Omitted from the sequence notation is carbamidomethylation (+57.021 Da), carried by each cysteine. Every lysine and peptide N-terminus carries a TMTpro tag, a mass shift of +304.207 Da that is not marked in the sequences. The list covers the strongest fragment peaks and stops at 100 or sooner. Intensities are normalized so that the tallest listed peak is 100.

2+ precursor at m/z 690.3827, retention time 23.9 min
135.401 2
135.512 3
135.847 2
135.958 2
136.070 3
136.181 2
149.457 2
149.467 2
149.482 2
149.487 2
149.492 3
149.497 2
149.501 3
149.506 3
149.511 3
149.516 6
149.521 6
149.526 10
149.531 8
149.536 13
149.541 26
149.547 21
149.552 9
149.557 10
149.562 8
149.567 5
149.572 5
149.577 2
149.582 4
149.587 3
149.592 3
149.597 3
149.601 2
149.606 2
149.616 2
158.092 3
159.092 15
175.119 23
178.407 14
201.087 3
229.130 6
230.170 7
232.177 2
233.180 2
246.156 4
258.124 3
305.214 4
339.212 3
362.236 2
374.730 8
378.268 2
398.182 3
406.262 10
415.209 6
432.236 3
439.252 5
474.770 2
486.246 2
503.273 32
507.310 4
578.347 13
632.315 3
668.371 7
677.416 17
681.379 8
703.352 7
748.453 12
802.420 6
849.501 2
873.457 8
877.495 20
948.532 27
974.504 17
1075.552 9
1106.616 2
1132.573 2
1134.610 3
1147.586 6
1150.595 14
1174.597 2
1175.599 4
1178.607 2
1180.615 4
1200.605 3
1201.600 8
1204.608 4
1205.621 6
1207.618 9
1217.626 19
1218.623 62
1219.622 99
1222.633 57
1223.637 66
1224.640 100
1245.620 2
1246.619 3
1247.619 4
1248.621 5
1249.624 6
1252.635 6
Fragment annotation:
175.12 y_1
246.16 y_2
432.24 y_3
503.27 y_4
632.32 y_5
703.35 y_6
802.42 y_7
873.46 y_8
974.50 y_9
406.26 b_1
507.31 b_2
578.35 b_3
677.42 b_4
748.45 b_5
877.50 b_6
948.53 b_7
1134.61 b_8
158.09 y_1-NH3
229.13 y_2-NH3
415.21 y_3-NH3
486.25 y_4-NH3
378.27 a_1
849.50 a_6
1106.62 a_8
681.38 parent-H2O(2+)
159.09 Imm-W
305.21 whole tag
Matches:
* TTAVAEAWAR [very high]
Matched intensity: 26% | From protein: Tubulin alpha-1C chain (TUBA1C, Q9BQE3) | Residues: 381-390 | Measured neutral mass: 1378.751 Da | Cleavage: one end was not made by the enzyme | Order not fixed by the main ion series: none

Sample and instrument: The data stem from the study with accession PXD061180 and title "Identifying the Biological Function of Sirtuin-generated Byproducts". Organism of origin: Homo sapiens. Digested with trypsin. How were the spectra acquired? On Orbitrap Fusion Lumos, using HCD.